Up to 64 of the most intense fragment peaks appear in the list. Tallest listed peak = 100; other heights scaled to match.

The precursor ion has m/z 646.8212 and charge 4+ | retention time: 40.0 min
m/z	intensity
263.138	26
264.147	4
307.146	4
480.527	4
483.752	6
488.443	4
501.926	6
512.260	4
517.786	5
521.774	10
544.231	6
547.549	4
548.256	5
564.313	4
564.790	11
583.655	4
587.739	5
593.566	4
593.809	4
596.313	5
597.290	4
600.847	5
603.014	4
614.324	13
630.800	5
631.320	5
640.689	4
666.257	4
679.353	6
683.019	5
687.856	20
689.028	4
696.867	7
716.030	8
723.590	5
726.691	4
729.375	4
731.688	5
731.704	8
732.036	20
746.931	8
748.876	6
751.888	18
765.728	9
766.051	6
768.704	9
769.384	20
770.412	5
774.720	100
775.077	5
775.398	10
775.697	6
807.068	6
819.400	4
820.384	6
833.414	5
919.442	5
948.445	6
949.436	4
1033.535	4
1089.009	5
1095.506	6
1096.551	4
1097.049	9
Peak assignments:
* 263.138 = y2+
* 919.442 = y7+
* 819.400 = y20+++
* 564.313 = b5+
* 564.790 = b10++
* 614.324 = b11++
* 687.856 = b12++
* 751.888 = b13++
* 833.414 = b14++
* 1097.049 = b18++
* 731.704 = b18+++
* 774.720 = b19+++
* 807.068 = b20+++
* 512.260 = b9-H2O++
* 679.353 = b12-NH3++
* 732.036 = b18+++ isotope
Top candidate: KGYSKKDFSSVFQYLREEEPF
Confidence in the match: secure, 99%
PTMs: none; Explained intensity: 49%; Protein's organism: Mus musculus; Order taken from the database: G2-K5, K6-S10, L15-E18

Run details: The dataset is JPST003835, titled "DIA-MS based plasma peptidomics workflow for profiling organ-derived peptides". Taxon: Mus musculus. Sample conditions: material: liver; extract: endogenous peptide extract. The spectra come from peptides that were not subjected to protease digestion. The experiment used timsTOF HT as its mass spectrometer.